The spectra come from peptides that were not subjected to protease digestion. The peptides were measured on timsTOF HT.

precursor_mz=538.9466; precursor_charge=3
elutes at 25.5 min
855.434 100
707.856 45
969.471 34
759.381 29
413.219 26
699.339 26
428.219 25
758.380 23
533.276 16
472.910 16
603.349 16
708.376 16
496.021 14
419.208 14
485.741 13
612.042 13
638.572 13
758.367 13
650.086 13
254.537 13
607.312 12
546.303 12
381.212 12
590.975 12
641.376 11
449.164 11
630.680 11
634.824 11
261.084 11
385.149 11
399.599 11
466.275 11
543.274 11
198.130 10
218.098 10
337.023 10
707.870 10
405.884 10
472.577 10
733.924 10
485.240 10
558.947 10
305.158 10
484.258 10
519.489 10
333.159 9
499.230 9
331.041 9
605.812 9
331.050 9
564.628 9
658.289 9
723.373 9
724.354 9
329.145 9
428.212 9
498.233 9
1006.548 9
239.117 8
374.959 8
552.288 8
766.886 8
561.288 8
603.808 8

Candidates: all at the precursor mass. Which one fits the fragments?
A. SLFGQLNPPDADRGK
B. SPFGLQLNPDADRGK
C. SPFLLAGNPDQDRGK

SLFGQLNPPDADRGK, labeled A. b and y ions with a match: 9 for A, 2 for B and 0 for C.

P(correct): 99%
What each peak is: 546.303 y5, 758.380 y7, 855.434 y8, 428.219 y8^2+, 969.471 y9, 485.240 y9^2+, 605.812 y11^2+, 707.856 y13^2+, 533.276 b5, 419.208 y8-18^2+, 699.339 y13-17^2+